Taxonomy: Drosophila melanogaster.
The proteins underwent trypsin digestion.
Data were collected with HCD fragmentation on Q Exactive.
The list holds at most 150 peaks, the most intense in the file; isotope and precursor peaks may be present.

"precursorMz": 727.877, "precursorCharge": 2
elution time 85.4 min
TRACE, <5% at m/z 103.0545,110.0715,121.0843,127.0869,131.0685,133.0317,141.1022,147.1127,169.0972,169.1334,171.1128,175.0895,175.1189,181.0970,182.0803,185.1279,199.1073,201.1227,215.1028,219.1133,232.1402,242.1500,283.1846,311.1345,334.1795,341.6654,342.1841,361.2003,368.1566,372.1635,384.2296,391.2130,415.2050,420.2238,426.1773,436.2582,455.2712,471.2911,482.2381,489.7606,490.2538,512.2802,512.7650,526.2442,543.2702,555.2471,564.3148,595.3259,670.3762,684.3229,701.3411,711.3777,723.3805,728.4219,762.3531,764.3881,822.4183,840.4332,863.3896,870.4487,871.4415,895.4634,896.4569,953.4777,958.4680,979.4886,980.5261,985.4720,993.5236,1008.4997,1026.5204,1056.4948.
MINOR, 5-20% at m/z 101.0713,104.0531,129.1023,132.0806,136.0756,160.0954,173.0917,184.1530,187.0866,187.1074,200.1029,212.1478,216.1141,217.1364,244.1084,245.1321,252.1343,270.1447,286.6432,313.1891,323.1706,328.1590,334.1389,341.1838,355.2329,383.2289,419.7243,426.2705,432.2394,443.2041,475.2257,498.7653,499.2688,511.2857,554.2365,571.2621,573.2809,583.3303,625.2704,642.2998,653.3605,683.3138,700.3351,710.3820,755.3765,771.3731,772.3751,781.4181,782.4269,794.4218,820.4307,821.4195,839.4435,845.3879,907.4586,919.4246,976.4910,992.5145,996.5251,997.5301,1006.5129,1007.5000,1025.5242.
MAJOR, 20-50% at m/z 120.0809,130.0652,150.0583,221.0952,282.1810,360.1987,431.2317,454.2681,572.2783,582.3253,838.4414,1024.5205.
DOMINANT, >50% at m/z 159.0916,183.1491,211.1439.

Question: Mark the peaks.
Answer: {"101.0713": "imm(Q)", "104.0531": "imm(M)", "141.1022": "a2", "150.0583": "y1", "159.0916": "imm(W)", "160.0954": "imm(W) iso1", "169.0972": "b2", "221.0952": "y2", "242.1500": "a3", "252.1343": "b3-H2O", "270.1447": "b3", "282.1810": "internal PIA", "283.1846": "internal PIA iso1", "313.1891": "a4", "323.1706": "b4-H2O", "328.1590": "internal QAQ", "334.1795": "y3", "341.1838": "b4", "342.1841": "b4 iso1", "372.1635": "internal QGW", "383.2289": "internal PTAI", "384.2296": "internal PTAI iso1", "426.2705": "a5", "431.2317": "y4", "432.2394": "y4 iso1", "436.2582": "b5-H2O", "443.2041": "internal AQGW", "454.2681": "b5", "455.2712": "b5 iso1", "511.2857": "internal PTAIQ", "564.3148": "b6-H2O", "582.3253": "b6", "583.3303": "b6 iso1", "653.3605": "b7", "764.3881": "b8-NH3", "781.4181": "b8", "782.4269": "b8 iso1", "820.4307": "b9-H2O", "821.4195": "b9-NH3", "822.4183": "b9-NH3 iso1", "838.4414": "b9", "839.4435": "b9 iso1", "996.5251": "a10", "997.5301": "a10 iso1", "1006.5129": "b10-H2O", "1007.5000": "b10-NH3", "1008.4997": "b10-NH3 iso1", "1024.5205": "b10", "1025.5242": "b10 iso1", "1026.5204": "b10 iso2"}

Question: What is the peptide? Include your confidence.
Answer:
* APTAIQAQGWPIAM | very high, 99%

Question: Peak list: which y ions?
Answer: y1, y2, y3 and y4.

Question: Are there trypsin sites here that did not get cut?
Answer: Count: 0.